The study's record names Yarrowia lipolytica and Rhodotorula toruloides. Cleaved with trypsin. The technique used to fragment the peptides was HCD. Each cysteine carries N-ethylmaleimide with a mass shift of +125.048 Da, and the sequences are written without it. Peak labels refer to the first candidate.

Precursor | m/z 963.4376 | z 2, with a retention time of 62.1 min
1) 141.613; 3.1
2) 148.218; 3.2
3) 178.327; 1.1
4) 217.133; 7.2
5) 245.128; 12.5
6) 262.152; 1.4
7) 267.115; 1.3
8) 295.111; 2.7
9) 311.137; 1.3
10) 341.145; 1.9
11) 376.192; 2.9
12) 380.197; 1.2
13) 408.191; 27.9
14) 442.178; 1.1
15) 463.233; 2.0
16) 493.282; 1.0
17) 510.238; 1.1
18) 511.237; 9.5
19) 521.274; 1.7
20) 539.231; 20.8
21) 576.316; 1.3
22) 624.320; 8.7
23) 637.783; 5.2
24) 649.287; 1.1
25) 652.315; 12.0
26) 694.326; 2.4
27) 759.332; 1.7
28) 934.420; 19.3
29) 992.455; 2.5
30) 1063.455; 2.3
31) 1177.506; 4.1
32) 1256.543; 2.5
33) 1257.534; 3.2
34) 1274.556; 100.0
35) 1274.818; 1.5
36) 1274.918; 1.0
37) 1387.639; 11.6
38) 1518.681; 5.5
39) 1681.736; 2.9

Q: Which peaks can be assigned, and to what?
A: 217.13 is a2; 245.13 is b2; 262.15 is y2; 267.12 is internal YM-CO; 295.11 is internal YM; 311.14 is internal FY; 341.15 is internal PNE; 376.19 is y3; 380.20 is a3; 408.19 is b3; 442.18 is internal FYM; 511.24 is a4; 539.23 is b4; 624.32 is a5; 637.78 is y12²⁺; 649.29 is y6; 652.32 is b5; 694.33 is y13²⁺; 934.42 is y9; 992.46 is b8; 1063.46 is y10; 1177.51 is y11; 1256.54 is y12-H2O; 1257.53 is y12-NH3; 1274.56 is y12; 1387.64 is y13; 1518.68 is y14; 1681.74 is y15

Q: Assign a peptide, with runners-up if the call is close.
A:
- PFYMLPNEPSTTGDNSR 0.99